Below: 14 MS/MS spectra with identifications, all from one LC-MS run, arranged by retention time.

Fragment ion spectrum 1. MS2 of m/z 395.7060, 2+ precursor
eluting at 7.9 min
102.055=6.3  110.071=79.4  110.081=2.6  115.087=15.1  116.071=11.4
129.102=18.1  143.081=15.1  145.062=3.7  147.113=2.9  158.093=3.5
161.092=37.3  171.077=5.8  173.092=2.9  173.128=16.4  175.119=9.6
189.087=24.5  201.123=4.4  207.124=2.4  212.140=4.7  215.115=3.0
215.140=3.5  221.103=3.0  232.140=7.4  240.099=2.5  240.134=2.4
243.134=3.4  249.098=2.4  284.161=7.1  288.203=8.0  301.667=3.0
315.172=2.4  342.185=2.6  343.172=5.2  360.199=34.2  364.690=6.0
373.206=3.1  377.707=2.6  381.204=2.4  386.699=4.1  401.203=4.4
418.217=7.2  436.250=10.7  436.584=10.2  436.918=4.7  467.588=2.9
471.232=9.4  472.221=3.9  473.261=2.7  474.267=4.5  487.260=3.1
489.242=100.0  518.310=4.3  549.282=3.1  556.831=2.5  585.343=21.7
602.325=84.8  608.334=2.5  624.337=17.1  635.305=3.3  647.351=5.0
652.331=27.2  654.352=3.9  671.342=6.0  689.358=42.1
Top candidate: TSIEQGR
P(correct): 99%
Elemental formula: C31H55N11O13
Order taken from the database: none
Fragment annotation: 102.055 = imm. E | 158.093 = y1-NH3 | 161.092 = a2 | 171.077 = b2-H2O | 173.128 = int SI-CO | 175.119 = y1 | 189.087 = b2 | 201.123 = int SI | 215.115 = y2-NH3 | 215.140 = int IE-CO | 232.140 = y2 | 243.134 = int IE | 284.161 = b3-H2O | 301.667 = y5++ | 342.185 = y3-H2O | 343.172 = y3-NH3 | 360.199 = y3 | 386.699 = precursor-H2O++ | 471.232 = y4-H2O | 489.242 = y4 | 602.325 = y5 | 671.342 = y6-H2O | 689.358 = y6

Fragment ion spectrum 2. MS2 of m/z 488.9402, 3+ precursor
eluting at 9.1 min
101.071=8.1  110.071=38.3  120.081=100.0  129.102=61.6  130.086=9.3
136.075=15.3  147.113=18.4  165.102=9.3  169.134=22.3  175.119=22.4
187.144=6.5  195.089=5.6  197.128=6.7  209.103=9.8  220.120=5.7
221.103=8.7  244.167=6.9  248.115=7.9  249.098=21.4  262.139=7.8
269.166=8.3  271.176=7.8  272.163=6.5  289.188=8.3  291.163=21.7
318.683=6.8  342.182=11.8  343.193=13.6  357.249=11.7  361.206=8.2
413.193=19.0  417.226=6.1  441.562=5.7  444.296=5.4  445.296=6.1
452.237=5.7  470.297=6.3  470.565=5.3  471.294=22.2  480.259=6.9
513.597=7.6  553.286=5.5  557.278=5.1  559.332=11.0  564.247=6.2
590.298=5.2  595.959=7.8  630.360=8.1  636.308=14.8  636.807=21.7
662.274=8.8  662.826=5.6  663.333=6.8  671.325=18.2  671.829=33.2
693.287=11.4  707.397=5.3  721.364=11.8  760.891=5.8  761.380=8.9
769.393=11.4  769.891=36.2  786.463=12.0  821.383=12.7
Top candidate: RAHSIAAQGGINAAK
P(correct): 90%
Elemental formula: C61H105N23O19
Order taken from the database: R1-S4, I5-A6, G9-N12
Fragment annotation: 101.071 = imm. Q | 110.071 = imm. H | 129.102 = y1-H2O | 130.086 = y1-NH3 | 147.113 = y1 | 271.176 = y3-H2O | 272.163 = y3-NH3 | 289.188 = y3 | 318.683 = b6++ | 452.237 = b4 | 630.360 = y7 | 707.397 = b7

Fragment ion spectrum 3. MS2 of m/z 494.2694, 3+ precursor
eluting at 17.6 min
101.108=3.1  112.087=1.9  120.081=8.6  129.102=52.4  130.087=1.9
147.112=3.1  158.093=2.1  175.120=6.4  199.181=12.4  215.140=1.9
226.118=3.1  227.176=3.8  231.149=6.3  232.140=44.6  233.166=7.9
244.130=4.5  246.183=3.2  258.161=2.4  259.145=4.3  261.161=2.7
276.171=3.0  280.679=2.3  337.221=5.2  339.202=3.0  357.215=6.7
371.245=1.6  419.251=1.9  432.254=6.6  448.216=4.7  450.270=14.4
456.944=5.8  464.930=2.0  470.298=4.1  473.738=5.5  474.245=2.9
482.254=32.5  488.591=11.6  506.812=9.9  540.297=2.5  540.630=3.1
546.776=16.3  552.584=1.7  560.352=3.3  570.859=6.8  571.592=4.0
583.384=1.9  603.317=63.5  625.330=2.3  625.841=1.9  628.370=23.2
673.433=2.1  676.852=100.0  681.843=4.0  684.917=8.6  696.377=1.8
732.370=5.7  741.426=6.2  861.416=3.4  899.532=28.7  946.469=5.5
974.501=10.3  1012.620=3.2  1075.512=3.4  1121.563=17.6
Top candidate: KFIEPYRVTDGR
P(correct): 99%
Elemental formula: C67H105N19O19
Order taken from the database: P5-V8, T9-D10
Fragment annotation: 101.108 = a1 | 112.087 = imm. R-NH3 | 120.081 = imm. F | 158.093 = y1-NH3 | 175.120 = y1 | 232.140 = y2 | 233.166 = int FI-CO | 258.161 = b2-H2O | 259.145 = b2-NH3 | 261.161 = int FI | 276.171 = b2 | 371.245 = b3-H2O | 448.216 = y4 | 473.738 = y8-NH3++ | 482.254 = y8++ | 488.591 = precursor-NH3+++ | 546.776 = y9++ | 603.317 = y10++ | 625.330 = b10++ | 676.852 = y11++ | 732.370 = int PYRVTD | 946.469 = y8-NH3 | 1075.512 = y9-NH3
Another precursor seems to contribute: LLDKLPEIKKER/3 at m/z 494.64, with 227.176 = b2 | 432.254 = y3 | 470.298 = b4 | 560.352 = y4 | 583.384 = b5 | 673.433 = y5 | 899.532 = y7 | 1012.620 = y8

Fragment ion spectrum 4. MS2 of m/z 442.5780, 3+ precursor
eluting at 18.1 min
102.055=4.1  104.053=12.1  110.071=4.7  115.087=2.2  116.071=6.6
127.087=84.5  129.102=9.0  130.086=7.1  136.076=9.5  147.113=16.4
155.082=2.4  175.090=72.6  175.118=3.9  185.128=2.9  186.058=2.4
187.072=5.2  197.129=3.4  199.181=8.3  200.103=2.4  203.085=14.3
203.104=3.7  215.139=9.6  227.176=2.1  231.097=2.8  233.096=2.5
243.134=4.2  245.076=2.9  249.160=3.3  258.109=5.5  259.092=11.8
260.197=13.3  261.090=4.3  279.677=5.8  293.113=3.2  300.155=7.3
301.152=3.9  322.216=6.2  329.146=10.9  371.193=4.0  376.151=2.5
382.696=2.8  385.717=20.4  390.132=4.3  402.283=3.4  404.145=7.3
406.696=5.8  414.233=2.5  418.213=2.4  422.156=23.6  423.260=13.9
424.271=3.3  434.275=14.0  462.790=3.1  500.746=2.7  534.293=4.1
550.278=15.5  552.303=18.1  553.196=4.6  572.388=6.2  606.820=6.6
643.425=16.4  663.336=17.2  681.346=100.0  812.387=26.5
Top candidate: IIVDDPDNRLR
P(correct): 90%
Elemental formula: C56H96N18O19
Order taken from the database: P6-D7, N8-L10
Fragment annotation: 175.118 = y1 | 199.181 = a2 | 227.176 = b2 | 279.677 = y4++ | 385.717 = y6++ | 423.260 = b4-H2O | 500.746 = y8++ | 550.278 = y9++ | 606.820 = y10++

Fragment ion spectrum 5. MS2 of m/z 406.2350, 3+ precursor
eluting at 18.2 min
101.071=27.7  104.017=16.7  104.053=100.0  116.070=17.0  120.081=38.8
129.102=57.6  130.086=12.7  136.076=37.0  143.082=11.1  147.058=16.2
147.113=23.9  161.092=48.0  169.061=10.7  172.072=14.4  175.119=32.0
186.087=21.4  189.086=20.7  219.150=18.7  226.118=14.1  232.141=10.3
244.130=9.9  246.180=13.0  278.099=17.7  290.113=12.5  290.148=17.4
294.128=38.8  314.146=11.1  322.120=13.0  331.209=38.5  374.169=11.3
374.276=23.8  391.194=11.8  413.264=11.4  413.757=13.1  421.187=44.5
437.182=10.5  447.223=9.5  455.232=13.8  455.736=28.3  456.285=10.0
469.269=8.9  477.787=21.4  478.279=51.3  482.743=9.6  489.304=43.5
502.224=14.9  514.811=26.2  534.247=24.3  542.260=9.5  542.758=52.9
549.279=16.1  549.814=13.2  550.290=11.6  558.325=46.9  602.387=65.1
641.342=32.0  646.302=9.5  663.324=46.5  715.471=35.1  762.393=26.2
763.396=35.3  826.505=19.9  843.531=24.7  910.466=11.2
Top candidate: TSGQQLLDKVK
P(correct): 99%
Elemental formula: C52H93N15O18
Order taken from the database: G3-Q4
Fragment annotation: 101.071 = imm. Q | 129.102 = y1-H2O | 130.086 = y1-NH3 | 147.113 = y1 | 161.092 = a2 | 189.086 = b2 | 246.180 = y2 | 314.146 = int GQQ | 374.169 = b4 | 374.276 = y3 | 413.264 = y7-H2O++ | 413.757 = y7-NH3++ | 456.285 = int LDKV | 477.787 = y8-NH3++ | 489.304 = y4 | 502.224 = b5 | 514.811 = y9++ | 549.814 = y10-NH3++ | 558.325 = y10++ | 602.387 = y5 | 715.471 = y6 | 826.505 = y7-NH3 | 843.531 = y7

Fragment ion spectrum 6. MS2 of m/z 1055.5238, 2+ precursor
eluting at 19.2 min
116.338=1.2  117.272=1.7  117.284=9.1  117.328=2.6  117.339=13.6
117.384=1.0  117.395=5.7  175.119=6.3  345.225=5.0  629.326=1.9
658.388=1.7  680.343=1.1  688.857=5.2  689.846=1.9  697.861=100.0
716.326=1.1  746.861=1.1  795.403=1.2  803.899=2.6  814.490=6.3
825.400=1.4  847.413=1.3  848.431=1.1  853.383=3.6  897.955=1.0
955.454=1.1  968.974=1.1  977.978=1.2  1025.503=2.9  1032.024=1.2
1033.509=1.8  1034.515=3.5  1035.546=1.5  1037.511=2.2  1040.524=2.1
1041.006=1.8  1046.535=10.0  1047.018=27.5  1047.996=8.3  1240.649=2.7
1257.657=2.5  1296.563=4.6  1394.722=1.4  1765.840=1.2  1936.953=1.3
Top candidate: AIMTSPDHPSGSDRLAEAVR
P(correct): 90%
Elemental formula: C87H144N28O31S
Order taken from the database: A1-M3, P6-D7, P9-D13, L15-E17, A18-V19
Fragment annotation: 175.119 = y1 | 345.225 = y3 | 629.326 = y12++ | 658.388 = y6 | 688.857 = y13-H2O++ | 697.861 = y13++ | 716.326 = b7 | 746.861 = y14-NH3++ | 795.403 = y15-NH3++ | 803.899 = y15++ | 814.490 = y7 | 847.413 = y16++ | 853.383 = b8 | 897.955 = y17++ | 1046.535 = precursor-H2O++ | 1047.018 = precursor-NH3++ | 1240.649 = y12-NH3 | 1257.657 = y12 | 1296.563 = b13 | 1394.722 = y13 | 1765.840 = b17

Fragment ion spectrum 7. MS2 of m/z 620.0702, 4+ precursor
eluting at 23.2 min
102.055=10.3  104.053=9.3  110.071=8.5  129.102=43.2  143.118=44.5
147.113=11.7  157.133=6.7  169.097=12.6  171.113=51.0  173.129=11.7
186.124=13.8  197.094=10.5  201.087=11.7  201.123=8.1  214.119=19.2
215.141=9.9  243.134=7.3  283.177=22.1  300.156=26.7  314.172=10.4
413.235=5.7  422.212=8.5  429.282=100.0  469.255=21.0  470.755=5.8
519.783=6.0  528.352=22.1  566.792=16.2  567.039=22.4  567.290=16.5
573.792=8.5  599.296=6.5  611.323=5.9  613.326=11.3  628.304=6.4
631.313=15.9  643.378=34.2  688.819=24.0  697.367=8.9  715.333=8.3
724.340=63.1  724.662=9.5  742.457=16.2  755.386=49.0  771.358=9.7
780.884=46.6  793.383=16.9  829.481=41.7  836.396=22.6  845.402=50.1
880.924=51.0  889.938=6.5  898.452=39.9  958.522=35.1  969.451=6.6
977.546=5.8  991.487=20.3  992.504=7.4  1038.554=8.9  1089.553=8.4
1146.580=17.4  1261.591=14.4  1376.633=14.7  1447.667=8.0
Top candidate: VNPGKWPLNMDKKDQTTEFTK
P(correct): 90%
Elemental formula: C110H173N29O34S
Order taken from the database: V1-N2, P3-K5, P7-L8, N9-D11, D14-T20
Fragment annotation: 102.055 = imm. E | 104.053 = imm. M | 129.102 = y1-H2O | 147.113 = y1 | 186.124 = a2 | 197.094 = b2-NH3 | 214.119 = b2 | 283.177 = a3 | 566.792 = y19++++ | 567.039 = y19++++ M+1 | 567.290 = y19++++ M+2 | 599.296 = y15+++ | 613.326 = y10++ | 755.386 = y19+++ | 793.383 = y13++ | 889.938 = y15-NH3++ | 898.452 = y15++ | 969.451 = y8 | 991.487 = y16++
Another precursor seems to contribute: VAELADDGMESVDVPGKK/3 at m/z 620.64, with 171.113 = b2 | 300.156 = b3 | 429.282 = y4 | 528.352 = y5 | 643.378 = y6 | 771.358 = b8 | 829.481 = y8 | 958.522 = y9 | 1146.580 = y11 | 1376.633 = y13 | 1447.667 = y14

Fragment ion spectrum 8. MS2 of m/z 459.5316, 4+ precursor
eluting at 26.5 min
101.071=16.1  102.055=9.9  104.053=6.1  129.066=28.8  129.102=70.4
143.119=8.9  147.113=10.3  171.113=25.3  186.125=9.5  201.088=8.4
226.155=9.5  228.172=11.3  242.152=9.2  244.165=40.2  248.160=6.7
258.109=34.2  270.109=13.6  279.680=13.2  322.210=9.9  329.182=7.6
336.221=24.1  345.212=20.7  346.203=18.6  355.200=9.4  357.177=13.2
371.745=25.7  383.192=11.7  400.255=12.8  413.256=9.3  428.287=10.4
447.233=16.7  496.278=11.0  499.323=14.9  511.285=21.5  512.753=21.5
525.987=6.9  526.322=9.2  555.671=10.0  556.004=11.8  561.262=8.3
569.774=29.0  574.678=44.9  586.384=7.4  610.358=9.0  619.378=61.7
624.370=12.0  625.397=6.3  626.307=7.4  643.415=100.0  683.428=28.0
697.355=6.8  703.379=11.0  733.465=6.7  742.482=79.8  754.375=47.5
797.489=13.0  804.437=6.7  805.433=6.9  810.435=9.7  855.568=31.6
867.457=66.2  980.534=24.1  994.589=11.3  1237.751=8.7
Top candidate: IGAEVKPGDILVGKITPK
P(correct): 99%
Elemental formula: C84H147N21O24
Order taken from the database: E4-V5, P7-D9, G13-I15
Fragment annotation: 101.071 = int GA-CO | 102.055 = imm. E | 129.066 = int GA | 129.102 = y1-H2O | 143.119 = a2 | 147.113 = y1 | 171.113 = b2 | 186.125 = int GK | 201.088 = int AE | 226.155 = y2-H2O | 228.172 = int VK | 242.152 = b3 | 244.165 = y2 | 258.109 = int GAE | 270.109 = int PGD | 322.210 = y6++ | 345.212 = y3 | 357.177 = int GAEV | 371.745 = y7++ | 383.192 = int PGDI | 400.255 = int GKIT | 413.256 = y12+++ | 428.287 = y8++ | 496.278 = int PGDIL | 555.671 = y16+++ | 556.004 = y16+++ M+1 | 574.678 = y17+++ | 619.378 = y12++ | 625.397 = y6-H2O | 643.415 = y6 | 683.428 = y13++ | 742.482 = y7 | 797.489 = y15++ | 855.568 = y8 | 867.457 = b9 | 980.534 = b10 | 1237.751 = y12

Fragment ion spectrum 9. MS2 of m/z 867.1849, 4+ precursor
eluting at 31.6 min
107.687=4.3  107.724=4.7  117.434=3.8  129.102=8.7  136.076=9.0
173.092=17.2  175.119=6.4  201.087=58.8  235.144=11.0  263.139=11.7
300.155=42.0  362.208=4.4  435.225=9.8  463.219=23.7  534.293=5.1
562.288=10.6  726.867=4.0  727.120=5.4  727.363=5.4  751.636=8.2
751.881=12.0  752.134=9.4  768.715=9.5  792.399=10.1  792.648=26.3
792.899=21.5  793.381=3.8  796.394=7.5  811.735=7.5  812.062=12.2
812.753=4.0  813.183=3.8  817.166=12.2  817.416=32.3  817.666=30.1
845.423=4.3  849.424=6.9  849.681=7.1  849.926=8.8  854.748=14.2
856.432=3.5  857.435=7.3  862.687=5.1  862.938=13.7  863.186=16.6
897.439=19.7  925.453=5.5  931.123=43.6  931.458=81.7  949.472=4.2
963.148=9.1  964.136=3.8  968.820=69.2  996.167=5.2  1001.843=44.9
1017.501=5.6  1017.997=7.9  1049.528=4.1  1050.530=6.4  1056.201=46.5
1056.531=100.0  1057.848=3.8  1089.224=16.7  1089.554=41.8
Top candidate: AEVYVLTKEEGGRHTPFFNNYRPQFYFR
P(correct): 90%
Elemental formula: C162H229N43O43
Order taken from the database: G11-R13, H14-P16, F17-R22, P23-F27
Fragment annotation: 136.076 = imm. Y | 173.092 = a2 | 175.119 = y1 | 201.087 = b2 | 235.144 = int VY-CO | 263.139 = int VY | 300.155 = b3 | 362.208 = int VYV | 435.225 = a4 | 463.219 = b4 | 534.293 = a5 | 562.288 = b5 | 768.715 = y18+++ | 792.399 = y25++++ | 792.648 = y25++++ M+1 | 792.899 = y25++++ M+2 | 811.735 = y19+++ | 812.062 = y19+++ M+1 | 817.166 = y26++++ | 817.416 = y26++++ M+1 | 817.666 = y26++++ M+2 | 849.424 = y27++++ | 849.681 = y27++++ M+1 | 849.926 = y12++ | 854.748 = y20+++ | 857.435 = y6 | 862.687 = precursor-H2O++++ | 862.938 = precursor-NH3++++ | 863.186 = precursor-NH3++++ M+1 | 897.439 = y21+++ | 931.123 = y22+++ | 931.458 = y22+++ M+1 | 949.472 = b17-NH3++ | 968.820 = y23+++ | 1001.843 = y24+++ | 1017.501 = y15++ | 1017.997 = y15++ M+1 | 1056.201 = y25+++ | 1056.531 = y25+++ M+1 | 1089.224 = y26+++ | 1089.554 = y26+++ M+1

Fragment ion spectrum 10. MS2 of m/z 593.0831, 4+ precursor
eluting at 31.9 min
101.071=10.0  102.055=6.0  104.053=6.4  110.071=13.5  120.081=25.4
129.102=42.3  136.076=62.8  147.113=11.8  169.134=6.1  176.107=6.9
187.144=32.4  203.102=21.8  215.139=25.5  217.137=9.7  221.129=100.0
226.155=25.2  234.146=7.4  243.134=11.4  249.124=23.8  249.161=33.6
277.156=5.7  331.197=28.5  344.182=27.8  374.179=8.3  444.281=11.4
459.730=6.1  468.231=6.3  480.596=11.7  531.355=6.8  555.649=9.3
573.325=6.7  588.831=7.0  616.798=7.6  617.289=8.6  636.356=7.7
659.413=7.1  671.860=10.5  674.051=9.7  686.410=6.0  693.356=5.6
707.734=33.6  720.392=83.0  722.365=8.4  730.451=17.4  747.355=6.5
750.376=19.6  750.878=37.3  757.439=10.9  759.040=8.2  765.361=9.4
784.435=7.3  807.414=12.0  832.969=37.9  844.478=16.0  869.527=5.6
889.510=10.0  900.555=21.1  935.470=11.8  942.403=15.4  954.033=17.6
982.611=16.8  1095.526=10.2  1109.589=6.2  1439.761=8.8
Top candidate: TFTLELPKPPSGEKSAIELPSK
P(correct): 99%
Elemental formula: C108H177N25O34
Order taken from the database: T1-F2, P10-K14
Fragment annotation: 102.055 = imm. E | 120.081 = imm. F | 129.102 = y1-H2O | 147.113 = y1 | 187.144 = int TL-CO | 215.139 = int TL | 221.129 = a2 | 226.155 = int PK | 234.146 = y2 | 243.134 = int LE | 249.124 = b2 | 331.197 = y3 | 344.182 = int TLE | 444.281 = y4 | 480.596 = y14+++ | 555.649 = y16+++ | 573.325 = y5 | 588.831 = precursor-NH3++++ | 636.356 = y18+++ | 671.860 = y13++ | 674.051 = y19+++ | 686.410 = y6 | 707.734 = y20+++ | 720.392 = y14++ | 757.439 = y7 | 784.435 = y15++ | 832.969 = y16++ | 844.478 = y8 | 889.510 = y17++ | 954.033 = y18++ | 1439.761 = y14

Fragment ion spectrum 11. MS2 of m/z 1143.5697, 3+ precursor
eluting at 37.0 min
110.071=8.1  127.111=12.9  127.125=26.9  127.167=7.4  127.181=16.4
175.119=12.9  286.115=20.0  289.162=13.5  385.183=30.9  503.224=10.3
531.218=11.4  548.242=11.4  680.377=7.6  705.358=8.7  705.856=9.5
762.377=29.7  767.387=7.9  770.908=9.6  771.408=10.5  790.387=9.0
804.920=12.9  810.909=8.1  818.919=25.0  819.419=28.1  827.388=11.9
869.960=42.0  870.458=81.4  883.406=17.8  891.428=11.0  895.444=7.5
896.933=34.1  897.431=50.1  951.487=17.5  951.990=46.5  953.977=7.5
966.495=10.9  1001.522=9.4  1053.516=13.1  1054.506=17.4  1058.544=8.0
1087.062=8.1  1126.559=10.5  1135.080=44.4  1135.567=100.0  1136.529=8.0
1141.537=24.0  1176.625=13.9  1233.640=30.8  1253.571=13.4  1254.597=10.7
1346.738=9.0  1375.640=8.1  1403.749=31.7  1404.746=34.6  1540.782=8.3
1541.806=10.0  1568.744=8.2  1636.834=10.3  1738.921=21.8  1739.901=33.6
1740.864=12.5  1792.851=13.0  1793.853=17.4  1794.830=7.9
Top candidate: NDKRPEILGAEDANLPAGPDTISYTSWLDNR
P(correct): 90%
Elemental formula: C148H230N42O52
Order taken from the database: N1-A13, P16-T21, S26-D29
Fragment annotation: 175.119 = y1 | 289.162 = y2 | 705.358 = b13++ | 705.856 = b13++ M+1 | 762.377 = b14++ | 790.387 = y6 | 818.919 = b15++ | 819.419 = b15++ M+1 | 891.428 = y7 | 896.933 = y16++ | 897.431 = y16++ M+1 | 1054.506 = y8 | 1135.567 = b22-H2O++ | 1141.537 = y9 | 1254.597 = y10 | 1636.834 = b15 | 1792.851 = y16 | 1793.853 = y16 M+1
Another precursor seems to contribute: NGNVYPTHGLGPIAQYMNLAR/2 at m/z 1143.58, with 286.115 = b3 | 385.183 = b4 | 767.387 = y6 | 883.406 = b8 | 895.444 = y7 | 1053.516 = b10 | 1176.625 = y10 | 1233.640 = y11 | 1403.749 = y13

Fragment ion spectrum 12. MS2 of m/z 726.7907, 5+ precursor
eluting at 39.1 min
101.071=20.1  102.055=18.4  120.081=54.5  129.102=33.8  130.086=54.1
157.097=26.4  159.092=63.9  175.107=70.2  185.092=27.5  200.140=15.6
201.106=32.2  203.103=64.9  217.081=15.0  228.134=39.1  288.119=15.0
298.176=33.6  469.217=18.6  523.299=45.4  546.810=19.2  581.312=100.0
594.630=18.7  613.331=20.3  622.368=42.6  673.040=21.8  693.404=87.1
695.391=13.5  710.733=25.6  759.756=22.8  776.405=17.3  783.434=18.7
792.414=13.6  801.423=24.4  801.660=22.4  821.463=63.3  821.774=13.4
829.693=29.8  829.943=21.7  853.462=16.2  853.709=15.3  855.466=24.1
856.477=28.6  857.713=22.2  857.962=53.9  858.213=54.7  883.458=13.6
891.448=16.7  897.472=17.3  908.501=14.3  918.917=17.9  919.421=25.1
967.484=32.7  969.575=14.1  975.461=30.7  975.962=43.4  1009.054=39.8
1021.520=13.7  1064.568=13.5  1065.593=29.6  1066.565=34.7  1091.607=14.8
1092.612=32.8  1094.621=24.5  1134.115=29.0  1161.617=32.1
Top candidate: TTLITHQDGVTDAFLTTGRVLVEPGWQAVYGRK
P(correct): 90%
Elemental formula: C163H257N45O49
Order taken from the database: L3-G9, T16-E23, G25-W26, Y30-K33
Fragment annotation: 101.071 = imm. Q | 102.055 = imm. E | 120.081 = imm. F | 129.102 = y1-H2O | 130.086 = y1-NH3 | 157.097 = int GV | 159.092 = imm. W | 175.107 = y4+++ | 185.092 = b2-H2O | 203.103 = b2 | 217.081 = int TD | 288.119 = int TDA | 298.176 = b3-H2O | 469.217 = int PGWQ | 523.299 = y4 | 581.312 = y10++ | 622.368 = y5 | 673.040 = y18+++ | 693.404 = y6 | 710.733 = y19+++ | 759.756 = y20+++ | 783.434 = y21+++ | 821.463 = y7 | 821.774 = y22+++ | 855.466 = y23+++ | 967.484 = b9 | 1009.054 = y18++ | 1064.568 = y9 | 1065.593 = y19++ | 1161.617 = y10

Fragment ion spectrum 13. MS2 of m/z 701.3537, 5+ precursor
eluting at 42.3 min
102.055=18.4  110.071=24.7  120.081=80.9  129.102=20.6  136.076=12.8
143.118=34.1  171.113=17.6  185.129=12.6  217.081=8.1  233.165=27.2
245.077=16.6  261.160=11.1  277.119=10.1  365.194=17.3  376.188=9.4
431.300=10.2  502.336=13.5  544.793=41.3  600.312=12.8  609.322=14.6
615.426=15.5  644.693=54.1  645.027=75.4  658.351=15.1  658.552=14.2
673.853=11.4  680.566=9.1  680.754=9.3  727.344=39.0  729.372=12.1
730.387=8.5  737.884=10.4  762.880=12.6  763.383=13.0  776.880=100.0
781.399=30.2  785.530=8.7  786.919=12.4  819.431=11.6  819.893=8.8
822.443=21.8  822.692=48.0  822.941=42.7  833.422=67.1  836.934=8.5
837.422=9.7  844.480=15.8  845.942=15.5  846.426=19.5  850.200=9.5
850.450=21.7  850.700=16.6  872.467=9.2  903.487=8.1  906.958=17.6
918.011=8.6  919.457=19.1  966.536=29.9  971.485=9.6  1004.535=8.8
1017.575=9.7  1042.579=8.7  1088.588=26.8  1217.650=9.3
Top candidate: AGVHPNMMSFRGPAVIFESQEEACEGILAGKVK
P(correct): 90%
Elemental formula: C153H244N42O46S3
Order taken from the database: A1-H4, P5-A14, E22-A23, C24-E25, G26-I27, G30-K33
Fragment annotation: 102.055 = imm. E | 110.071 = imm. H | 120.081 = imm. F | 129.102 = y1-H2O | 365.194 = b4 | 431.300 = y4 | 502.336 = y5 | 615.426 = y6 | 673.853 = y13++ | 727.344 = b14++ | 729.372 = y14-NH3++ | 737.884 = y14++ | 776.880 = b15++ | 781.399 = y15++ | 785.530 = y8 | 833.422 = b16++ | 906.958 = b17++ | 919.457 = y17++ | 971.485 = b18++ | 1017.575 = y10 | 1217.650 = y12

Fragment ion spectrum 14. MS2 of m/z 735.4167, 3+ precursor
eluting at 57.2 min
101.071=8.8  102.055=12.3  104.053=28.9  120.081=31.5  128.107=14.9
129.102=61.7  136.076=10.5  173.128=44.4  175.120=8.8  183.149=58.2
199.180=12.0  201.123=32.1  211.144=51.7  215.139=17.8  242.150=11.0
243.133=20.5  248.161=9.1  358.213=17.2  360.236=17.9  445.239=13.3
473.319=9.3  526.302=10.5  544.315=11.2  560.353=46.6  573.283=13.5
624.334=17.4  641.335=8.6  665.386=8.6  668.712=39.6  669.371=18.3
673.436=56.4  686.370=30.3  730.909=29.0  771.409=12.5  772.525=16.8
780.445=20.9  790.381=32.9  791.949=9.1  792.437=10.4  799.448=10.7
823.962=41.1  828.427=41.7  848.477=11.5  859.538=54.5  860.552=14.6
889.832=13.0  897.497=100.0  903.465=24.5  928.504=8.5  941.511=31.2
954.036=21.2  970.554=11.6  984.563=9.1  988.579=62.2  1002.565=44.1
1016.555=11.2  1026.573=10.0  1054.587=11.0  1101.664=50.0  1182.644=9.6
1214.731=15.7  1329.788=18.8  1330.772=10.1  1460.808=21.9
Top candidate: VTPLFSVMDILESVISIGKR
P(correct): 99%
Elemental formula: C100H170N24O29S
Order taken from the database: V1-T2, D9-I10, S13-V14, G18-K19
Fragment annotation: 102.055 = imm. E | 104.053 = imm. M | 120.081 = imm. F | 173.128 = a2 | 175.120 = y1 | 183.149 = int PL-CO | 201.123 = b2 | 211.144 = int PL | 215.139 = int LE-CO | 243.133 = int LE | 358.213 = int PLF | 360.236 = y3 | 473.319 = y4 | 544.315 = int PLFSV | 560.353 = y5 | 665.386 = y12++ | 668.712 = y18+++ | 673.436 = y6 | 730.909 = y13++ | 780.445 = y14++ | 823.962 = y15++ | 859.538 = y8 | 897.497 = y16++ | 954.036 = y17++ | 988.579 = y9 | 1002.565 = y18++ | 1101.664 = y10 | 1329.788 = y12 | 1460.808 = y13

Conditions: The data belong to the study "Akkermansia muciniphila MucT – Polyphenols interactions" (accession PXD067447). The origin of the sample is Akkermansia muciniphila ATCC BAA-835. Experimental condition: strain: MucT (ATCC BAA-835); material: cells; medium: basal medium; treatment: vehicle control; time: 21 h. The proteins had been digested by trypsin. Mass spectrometer: Orbitrap Exploris 480. Fragmentation method: HCD.